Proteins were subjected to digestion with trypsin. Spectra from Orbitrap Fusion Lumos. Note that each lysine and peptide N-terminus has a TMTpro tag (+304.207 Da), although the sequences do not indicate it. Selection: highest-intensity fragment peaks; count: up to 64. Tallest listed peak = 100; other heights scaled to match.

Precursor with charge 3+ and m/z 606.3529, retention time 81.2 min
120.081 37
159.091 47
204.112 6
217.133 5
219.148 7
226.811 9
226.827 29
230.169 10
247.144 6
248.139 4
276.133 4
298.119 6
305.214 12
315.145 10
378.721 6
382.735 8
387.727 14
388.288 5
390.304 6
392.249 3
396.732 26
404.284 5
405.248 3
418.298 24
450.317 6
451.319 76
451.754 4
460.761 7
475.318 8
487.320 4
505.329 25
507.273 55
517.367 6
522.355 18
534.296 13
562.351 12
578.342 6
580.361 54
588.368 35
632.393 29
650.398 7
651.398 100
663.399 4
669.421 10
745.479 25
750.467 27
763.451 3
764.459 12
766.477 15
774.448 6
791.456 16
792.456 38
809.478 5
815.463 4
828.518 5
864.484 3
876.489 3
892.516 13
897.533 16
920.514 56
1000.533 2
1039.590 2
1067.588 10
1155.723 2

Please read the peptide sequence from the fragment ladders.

The uncharged mass of the precursor at m/z 606.3529 (3+) is 1816.037 Da.

Here is the y series, read from the C-terminus and starting from water plus a proton (19.018):
y1 451.319: +432.301 = K(+304.21)
y2 580.361: +129.042 = E
y3 651.398: +71.037 = A
y4 750.467: +99.069 = V
y5 897.533: +147.066 = F
Step from the final y ion to the whole peptide (MH+): 919.51 = a gap of unknown composition

b ladder (N-terminus first), start = proton (1.007):
b1 418.298: +417.291 = L/I with the terminal +304.21
b2 505.329: +87.031 = S
b4 792.456: +287.127 = maybe M + R, or T + W; order not shown
b5 920.514: +128.058 = Q
b6 1067.588: +147.074 = F

Partial sequence: LS(287.127 Da)QFVAEK. L = Leu or Ile.

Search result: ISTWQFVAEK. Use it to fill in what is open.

287.127 Da is TW, whose residues add up to 287.127.
Its calculated mass is 1816.038 Da, and the precursor gives 1816.037.

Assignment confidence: 99%
Matched peaks: 120.081 is imm. F, 159.091 is imm. W, 219.148 is internal FV-CO, 247.144 is internal FV, 248.139 is internal QF-CO, 276.133 is internal QF, 305.214 is cleaved tag, 315.145 is internal WQ, 390.304 is a1, 418.298 is b1, 451.319 is y1, 487.320 is b2-H2O, 505.329 is b2, 562.351 is y2-H2O, 580.361 is y2, 588.368 is b3-H2O, 651.398 is y3, 750.467 is y4, 764.459 is a4, 774.448 is b4-H2O, 792.456 is b4, 892.516 is a5, 897.533 is y5, 920.514 is b5, 1039.590 is a6, 1067.588 is b6